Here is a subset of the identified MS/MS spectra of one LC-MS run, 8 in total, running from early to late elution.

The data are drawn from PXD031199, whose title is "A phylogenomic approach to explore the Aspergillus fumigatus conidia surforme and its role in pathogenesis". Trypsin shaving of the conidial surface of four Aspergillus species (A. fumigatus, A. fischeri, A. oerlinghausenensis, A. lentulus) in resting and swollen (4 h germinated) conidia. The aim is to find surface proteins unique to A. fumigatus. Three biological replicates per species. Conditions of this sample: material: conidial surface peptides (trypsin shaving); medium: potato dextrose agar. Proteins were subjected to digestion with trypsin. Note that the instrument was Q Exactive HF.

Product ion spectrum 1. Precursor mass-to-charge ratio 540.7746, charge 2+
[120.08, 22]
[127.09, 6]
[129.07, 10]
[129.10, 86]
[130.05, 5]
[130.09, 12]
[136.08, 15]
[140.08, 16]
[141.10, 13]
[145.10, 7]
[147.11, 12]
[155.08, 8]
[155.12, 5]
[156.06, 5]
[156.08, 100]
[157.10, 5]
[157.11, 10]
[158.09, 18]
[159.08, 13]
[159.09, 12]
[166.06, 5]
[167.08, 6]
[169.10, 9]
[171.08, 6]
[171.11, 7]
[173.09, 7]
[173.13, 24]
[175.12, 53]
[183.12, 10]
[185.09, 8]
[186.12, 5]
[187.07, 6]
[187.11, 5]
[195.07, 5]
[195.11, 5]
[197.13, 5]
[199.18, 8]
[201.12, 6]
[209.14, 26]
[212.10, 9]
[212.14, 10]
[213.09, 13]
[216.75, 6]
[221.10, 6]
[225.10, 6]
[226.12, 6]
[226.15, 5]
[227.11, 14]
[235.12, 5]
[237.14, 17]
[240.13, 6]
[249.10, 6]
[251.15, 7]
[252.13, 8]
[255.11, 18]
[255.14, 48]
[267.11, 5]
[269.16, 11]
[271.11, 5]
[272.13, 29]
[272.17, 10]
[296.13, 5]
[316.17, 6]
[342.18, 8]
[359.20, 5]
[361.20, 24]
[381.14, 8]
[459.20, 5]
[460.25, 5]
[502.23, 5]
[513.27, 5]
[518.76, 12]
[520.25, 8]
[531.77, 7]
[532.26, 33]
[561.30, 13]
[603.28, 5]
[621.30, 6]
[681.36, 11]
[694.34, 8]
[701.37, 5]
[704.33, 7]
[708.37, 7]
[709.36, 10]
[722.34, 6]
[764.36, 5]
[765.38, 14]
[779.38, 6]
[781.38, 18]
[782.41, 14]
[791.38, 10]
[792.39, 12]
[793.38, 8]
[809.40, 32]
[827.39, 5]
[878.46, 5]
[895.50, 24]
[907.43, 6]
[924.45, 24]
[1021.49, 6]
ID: RDTFTTSPR, 99%
PTMs: none; Elemental formula: C45H73N15O16; Calculated mass: 1079.5360 Da; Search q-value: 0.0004
Matched peaks:
- y1 +R, 175.12
- y2 +P, 272.17
- y3 +S, 359.20
- y4 +T, 460.25
- y5 +T, 561.30
- y6 +F, 708.37
- y8 +DT, 924.45
- b2 +RD, 272.13
- b4 +TF, 520.25
- b5 +T, 621.30
- b6 +T, 722.34
- y1-H2O, 157.11
- y1-NH3, 158.09
- y2-NH3, 255.14
- y3-NH3, 342.18
- y7-NH3, 792.39
- b2-NH3, 255.11
- b4-H2O, 502.23
- b5-H2O, 603.28
- b6-H2O, 704.33
- precursor-H2O²⁺, 531.77
- precursor-NH3²⁺, 532.26
- immonium F, 120.08

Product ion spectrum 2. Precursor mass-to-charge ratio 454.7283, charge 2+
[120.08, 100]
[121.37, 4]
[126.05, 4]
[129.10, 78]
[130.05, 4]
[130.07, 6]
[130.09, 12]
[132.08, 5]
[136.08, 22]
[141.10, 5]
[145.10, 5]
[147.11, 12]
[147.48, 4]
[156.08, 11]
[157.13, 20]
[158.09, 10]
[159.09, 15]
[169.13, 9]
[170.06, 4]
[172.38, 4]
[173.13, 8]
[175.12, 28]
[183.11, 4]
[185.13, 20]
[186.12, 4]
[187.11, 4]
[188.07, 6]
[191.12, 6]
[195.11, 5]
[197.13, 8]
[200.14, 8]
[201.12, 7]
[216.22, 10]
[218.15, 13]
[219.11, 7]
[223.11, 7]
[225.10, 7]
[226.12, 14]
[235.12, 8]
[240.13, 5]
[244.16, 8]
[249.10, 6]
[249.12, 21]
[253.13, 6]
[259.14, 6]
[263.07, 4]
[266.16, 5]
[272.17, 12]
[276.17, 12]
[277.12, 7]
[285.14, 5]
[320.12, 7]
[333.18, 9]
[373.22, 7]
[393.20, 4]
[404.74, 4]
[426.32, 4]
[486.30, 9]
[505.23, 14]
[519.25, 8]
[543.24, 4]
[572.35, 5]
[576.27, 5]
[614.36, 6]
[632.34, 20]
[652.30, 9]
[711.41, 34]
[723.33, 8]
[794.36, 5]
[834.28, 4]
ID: LAAFGDDAK picked at isotope +1, 90%
PTMs: none; Elemental formula: C40H62N10O14; Calculated mass: 906.4447 Da; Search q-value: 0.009
Matched peaks:
- y1 +K, 147.11
- y2 +A, 218.15
- y3 +D, 333.18
- y5 +GD, 505.23
- y6 +F, 652.30
- y7 +A, 723.33
- y8 +A, 794.36
- b2 +LA, 185.13
- y1-H2O, 129.10
- y1-NH3, 130.09
- y2-H2O, 200.14
- y2-NH3, 201.12
- a2, 157.13
- FGD internal, 320.12
- immonium F, 120.08

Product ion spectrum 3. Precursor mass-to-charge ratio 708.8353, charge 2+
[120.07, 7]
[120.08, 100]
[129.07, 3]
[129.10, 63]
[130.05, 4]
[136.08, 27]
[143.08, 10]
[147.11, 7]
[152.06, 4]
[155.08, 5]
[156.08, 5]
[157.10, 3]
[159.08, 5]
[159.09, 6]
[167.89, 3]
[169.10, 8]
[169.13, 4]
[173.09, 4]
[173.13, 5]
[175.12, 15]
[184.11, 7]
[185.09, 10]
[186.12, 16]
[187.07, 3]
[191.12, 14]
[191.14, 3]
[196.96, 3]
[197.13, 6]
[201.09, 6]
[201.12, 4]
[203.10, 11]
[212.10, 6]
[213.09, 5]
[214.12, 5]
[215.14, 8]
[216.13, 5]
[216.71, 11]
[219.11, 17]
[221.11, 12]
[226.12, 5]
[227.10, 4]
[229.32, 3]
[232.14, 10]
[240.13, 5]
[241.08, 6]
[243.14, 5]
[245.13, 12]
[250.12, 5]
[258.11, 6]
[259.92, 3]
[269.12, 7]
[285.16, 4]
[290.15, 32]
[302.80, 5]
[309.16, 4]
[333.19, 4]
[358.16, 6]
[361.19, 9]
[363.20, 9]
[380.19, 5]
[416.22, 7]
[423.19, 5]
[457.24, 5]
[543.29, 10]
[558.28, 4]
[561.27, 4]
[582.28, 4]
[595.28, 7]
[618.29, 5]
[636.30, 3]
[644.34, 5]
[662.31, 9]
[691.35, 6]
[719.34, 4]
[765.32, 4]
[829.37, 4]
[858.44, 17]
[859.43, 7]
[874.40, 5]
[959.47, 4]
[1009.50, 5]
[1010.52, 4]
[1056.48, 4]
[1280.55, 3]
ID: AAFAAEGKTEGYTT, 99%
PTMs: none; Elemental formula: C62H93N15O23; Calculated mass: 1415.6569 Da; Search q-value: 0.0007
Matched peaks:
- y1 +T, 120.07
- y2 +T, 221.11
- y10, 1056.48
- b2 +AA, 143.08
- b3 +F, 290.15
- b4 +A, 361.19
- b6 +AE, 561.27
- b7 +G, 618.29
- y2-H2O, 203.10
- y4-H2O, 423.19
- AEG internal, 258.11
- EGKT internal, 416.22
- immonium F, 120.08
- immonium Y, 136.08

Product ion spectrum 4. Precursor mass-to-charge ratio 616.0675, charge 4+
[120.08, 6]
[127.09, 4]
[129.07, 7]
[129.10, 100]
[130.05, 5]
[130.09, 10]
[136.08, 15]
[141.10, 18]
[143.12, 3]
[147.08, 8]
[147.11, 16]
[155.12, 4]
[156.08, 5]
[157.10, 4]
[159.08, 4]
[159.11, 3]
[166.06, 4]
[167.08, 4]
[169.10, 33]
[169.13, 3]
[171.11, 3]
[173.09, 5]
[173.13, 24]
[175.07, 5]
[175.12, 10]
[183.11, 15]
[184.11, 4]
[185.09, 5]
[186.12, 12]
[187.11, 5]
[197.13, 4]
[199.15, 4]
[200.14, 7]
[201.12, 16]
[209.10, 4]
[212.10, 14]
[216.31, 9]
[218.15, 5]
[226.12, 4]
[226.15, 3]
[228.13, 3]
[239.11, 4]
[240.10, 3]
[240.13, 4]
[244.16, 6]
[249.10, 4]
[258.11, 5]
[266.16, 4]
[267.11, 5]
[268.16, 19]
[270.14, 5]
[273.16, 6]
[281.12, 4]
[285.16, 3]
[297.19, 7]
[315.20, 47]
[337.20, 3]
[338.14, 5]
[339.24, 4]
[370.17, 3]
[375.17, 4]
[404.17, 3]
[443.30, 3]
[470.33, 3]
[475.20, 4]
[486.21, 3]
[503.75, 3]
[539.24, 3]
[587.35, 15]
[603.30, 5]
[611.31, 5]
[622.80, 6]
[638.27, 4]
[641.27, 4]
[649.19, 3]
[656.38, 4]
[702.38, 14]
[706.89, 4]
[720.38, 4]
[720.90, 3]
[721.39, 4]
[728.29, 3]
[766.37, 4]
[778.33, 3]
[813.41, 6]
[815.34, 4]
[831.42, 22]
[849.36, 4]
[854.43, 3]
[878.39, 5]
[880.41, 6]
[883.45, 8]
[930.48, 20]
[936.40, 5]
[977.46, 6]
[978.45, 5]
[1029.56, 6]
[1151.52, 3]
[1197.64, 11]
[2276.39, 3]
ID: ISSPNYHEHAKPAVVEDSGKPAK, 99%
PTMs: none; Elemental formula: C108H169N31O35; Calculated mass: 2460.2397 Da; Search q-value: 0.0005
Matched peaks:
- y1 +K, 147.11
- y2 +A, 218.15
- y3 +P, 315.20
- y4 +K, 443.30
- y6 +SG, 587.35
- y7 +D, 702.38
- y8 +E, 831.42
- y9 +V, 930.48
- y10 +V, 1029.56
- y12 +PA, 1197.64
- b2 +IS, 201.12
- y1-H2O, 129.10
- y1-NH3, 130.09
- y2-H2O, 200.14
- y3-H2O, 297.19
- y8-H2O, 813.41
- b2-H2O, 183.11
- b3-H2O, 270.14
- a2, 173.13
- PAV internal, 268.16
- SGK internal, 273.16
- HAK internal, 337.20
- EHA internal, 338.14
- PNY internal, 375.17
- HEH internal, 404.17
- HEHA internal, 475.20
- PNYHE internal, 641.27
- PNYHEH internal, 778.33
- immonium Y, 136.08

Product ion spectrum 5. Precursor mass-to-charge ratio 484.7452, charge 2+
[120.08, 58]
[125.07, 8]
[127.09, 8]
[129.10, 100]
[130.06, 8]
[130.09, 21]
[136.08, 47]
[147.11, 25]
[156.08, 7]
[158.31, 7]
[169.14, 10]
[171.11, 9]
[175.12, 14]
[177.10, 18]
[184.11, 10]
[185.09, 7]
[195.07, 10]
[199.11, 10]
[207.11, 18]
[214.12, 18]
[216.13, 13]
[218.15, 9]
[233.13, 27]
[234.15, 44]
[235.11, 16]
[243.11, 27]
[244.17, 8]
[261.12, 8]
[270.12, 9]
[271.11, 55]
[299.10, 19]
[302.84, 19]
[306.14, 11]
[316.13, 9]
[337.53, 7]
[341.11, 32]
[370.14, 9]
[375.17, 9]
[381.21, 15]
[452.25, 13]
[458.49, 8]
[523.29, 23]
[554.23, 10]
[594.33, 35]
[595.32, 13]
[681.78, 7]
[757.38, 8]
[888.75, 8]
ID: NPYAAAFSK, 99%
PTMs: none; Elemental formula: C45H65N11O13; Calculated mass: 967.4763 Da; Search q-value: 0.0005
Matched peaks:
- y1 +K, 147.11
- y2 +S, 234.15
- y3 +F, 381.21
- y4 +A, 452.25
- y5 +A, 523.29
- y6 +A, 594.33
- y7 +Y, 757.38
- b3 +NPY, 375.17
- y1-H2O, 129.10
- y1-NH3, 130.09
- y2-H2O, 216.13
- b2-NH3, 195.07
- a2, 184.11
- AAA internal, 214.12
- YAA internal, 306.14
- immonium F, 120.08
- immonium Y, 136.08

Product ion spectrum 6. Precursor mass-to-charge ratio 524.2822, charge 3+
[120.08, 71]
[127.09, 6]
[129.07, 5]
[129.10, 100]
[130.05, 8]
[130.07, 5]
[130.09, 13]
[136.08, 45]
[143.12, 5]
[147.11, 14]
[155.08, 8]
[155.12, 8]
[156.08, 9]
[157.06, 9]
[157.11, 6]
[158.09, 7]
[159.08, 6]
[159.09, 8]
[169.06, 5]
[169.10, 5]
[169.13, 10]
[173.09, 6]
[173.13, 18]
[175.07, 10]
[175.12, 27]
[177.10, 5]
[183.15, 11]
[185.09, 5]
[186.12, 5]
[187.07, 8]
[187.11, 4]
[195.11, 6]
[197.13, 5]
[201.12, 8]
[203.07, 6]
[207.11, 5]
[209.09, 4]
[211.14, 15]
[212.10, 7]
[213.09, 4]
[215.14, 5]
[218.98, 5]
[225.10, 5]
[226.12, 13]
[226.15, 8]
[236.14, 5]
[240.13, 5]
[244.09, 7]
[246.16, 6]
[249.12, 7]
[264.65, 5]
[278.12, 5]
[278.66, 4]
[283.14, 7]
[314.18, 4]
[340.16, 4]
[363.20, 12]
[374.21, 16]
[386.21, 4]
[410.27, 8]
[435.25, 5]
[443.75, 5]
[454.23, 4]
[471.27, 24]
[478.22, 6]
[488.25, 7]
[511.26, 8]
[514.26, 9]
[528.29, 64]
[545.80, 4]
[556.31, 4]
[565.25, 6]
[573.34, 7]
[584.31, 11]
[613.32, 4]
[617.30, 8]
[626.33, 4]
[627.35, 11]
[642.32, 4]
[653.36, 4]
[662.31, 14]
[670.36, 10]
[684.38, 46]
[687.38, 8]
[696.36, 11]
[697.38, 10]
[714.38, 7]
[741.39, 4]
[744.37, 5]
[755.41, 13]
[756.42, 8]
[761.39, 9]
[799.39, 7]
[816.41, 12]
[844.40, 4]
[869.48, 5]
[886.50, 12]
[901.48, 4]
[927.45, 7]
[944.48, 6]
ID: KAPLYNEAGVGPQAR, 99%
PTMs: none; Elemental formula: C69H111N21O21; Calculated mass: 1569.8263 Da; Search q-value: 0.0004
Matched peaks:
- y1 +R, 175.12
- y2 +A, 246.16
- y3 +Q, 374.21
- y4 +P, 471.27
- y4²⁺, 236.14
- y5 +G, 528.29
- y5²⁺, 264.65
- y6 +V, 627.35
- y6²⁺, 314.18
- y7 +G, 684.38
- y8 +A, 755.41
- b4, 410.27
- b5 +Y, 573.34
- b6 +N, 687.38
- b7 +E, 816.41
- b9 +AG, 944.48
- y1-H2O, 157.11
- y1-NH3, 158.09
- y4-NH3, 454.23
- y5-NH3, 511.26
- b4-NH3²⁺, 197.13
- b5-NH3, 556.31
- b5-NH3²⁺, 278.66
- b6-NH3, 670.36
- b7-NH3, 799.39
- b9-NH3, 927.45
- GPQ internal, 283.14
- PLYN internal, 488.25
- immonium Y, 136.08

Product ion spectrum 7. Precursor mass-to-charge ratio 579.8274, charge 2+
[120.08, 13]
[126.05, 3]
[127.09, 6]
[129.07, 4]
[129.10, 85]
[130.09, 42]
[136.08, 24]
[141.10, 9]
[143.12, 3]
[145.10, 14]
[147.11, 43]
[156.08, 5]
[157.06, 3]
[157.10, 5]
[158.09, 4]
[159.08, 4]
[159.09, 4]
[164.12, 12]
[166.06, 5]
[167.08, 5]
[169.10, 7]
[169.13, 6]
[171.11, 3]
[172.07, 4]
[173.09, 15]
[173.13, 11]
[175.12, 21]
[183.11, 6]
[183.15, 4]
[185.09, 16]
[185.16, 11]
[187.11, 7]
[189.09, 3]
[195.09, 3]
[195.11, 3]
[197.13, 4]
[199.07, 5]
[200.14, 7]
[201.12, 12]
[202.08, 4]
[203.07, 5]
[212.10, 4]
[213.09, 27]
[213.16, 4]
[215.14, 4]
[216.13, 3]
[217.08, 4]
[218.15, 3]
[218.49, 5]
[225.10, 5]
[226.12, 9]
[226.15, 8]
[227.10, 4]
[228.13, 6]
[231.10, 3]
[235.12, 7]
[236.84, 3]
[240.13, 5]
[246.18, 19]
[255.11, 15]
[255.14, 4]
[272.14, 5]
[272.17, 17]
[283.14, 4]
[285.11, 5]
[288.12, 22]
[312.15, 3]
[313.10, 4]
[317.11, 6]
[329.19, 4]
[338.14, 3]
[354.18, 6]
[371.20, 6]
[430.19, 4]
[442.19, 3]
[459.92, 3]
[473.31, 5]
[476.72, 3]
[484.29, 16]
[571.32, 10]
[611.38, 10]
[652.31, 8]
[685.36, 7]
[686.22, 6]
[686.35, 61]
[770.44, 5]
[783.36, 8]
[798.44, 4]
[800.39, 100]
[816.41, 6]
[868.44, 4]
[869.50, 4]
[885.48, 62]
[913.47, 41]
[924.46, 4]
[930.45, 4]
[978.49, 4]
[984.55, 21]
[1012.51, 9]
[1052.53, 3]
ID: DRVISDNLVK, 99%
PTMs: none; Elemental formula: C49H87N15O17; Calculated mass: 1157.6404 Da; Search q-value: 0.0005
Matched peaks:
- y1 +K, 147.11
- y2 +V, 246.18
- y4 +NL, 473.31
- b2 +DR, 272.14
- b3 +V, 371.20
- b4 +I, 484.29
- b5 +S, 571.32
- b6 +D, 686.35
- b7 +N, 800.39
- b8 +L, 913.47
- y1-H2O, 129.10
- y1-NH3, 130.09
- y6-H2O²⁺, 329.19
- y7-H2O, 770.44
- y8-H2O, 869.50
- b2-NH3, 255.11
- b3-NH3, 354.18
- b7-NH3, 783.36
- a8, 885.48
- SDN internal, 317.11
- ISDN internal, 430.19

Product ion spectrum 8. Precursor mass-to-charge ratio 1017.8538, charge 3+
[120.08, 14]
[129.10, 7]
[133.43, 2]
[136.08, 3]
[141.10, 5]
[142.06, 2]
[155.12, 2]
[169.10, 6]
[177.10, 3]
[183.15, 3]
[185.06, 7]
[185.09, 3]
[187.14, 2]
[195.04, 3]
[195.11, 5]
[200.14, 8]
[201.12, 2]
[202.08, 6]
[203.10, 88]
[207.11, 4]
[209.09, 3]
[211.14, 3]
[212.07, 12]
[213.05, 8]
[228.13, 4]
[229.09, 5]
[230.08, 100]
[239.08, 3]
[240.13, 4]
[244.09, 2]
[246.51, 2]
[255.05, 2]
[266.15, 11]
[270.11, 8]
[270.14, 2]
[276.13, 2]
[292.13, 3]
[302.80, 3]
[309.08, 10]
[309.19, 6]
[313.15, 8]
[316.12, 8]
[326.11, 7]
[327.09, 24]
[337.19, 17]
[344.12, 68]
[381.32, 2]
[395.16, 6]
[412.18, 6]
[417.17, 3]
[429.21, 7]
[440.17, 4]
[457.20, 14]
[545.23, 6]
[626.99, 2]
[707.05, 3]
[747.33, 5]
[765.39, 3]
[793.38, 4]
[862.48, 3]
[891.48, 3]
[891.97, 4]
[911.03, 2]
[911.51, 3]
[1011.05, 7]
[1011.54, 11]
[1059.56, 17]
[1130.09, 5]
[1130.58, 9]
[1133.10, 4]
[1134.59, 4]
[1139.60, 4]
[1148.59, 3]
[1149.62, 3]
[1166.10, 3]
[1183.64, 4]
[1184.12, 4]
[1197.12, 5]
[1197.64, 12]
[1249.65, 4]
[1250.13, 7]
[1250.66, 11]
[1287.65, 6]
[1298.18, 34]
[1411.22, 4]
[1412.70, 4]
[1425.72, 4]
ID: DNNLPPAAPPVRPSNPRPLPGFPGDFQPS, 90%
PTMs: none; Elemental formula: C138H207N39O40; Calculated mass: 3050.5363 Da; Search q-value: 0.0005
Matched peaks:
- y2 +PS, 203.10
- y7, 747.33
- y21²⁺, 1130.09
- y24²⁺ +PAA, 1249.65
- y25²⁺ +P, 1298.18
- b2 +DN, 230.08
- b3 +N, 344.12
- b4 +L, 457.20
- b8, 793.38
- y2-H2O, 185.09
- y3-H2O, 313.15
- b2-H2O, 212.07
- b2-NH3, 213.05
- b3-H2O, 326.11
- b3-NH3, 327.09
- b4-NH3, 440.17
- a2, 202.08
- a3, 316.12
- a4, 429.21
- a8, 765.39
- PA-CO internal, 141.10
- PA internal, 169.10
- LP-CO internal, 183.15
- PP internal, 195.11
- NL-CO internal, 200.14
- LP internal, 211.14
- NL internal, 228.13
- NN internal, 229.09
- PAA internal, 240.13
- PPA internal, 266.15
- PGD internal, 270.11
- PPAA internal, 337.19
- FPGD internal, 417.17
- PGDFQ internal, 545.23
- immonium F, 120.08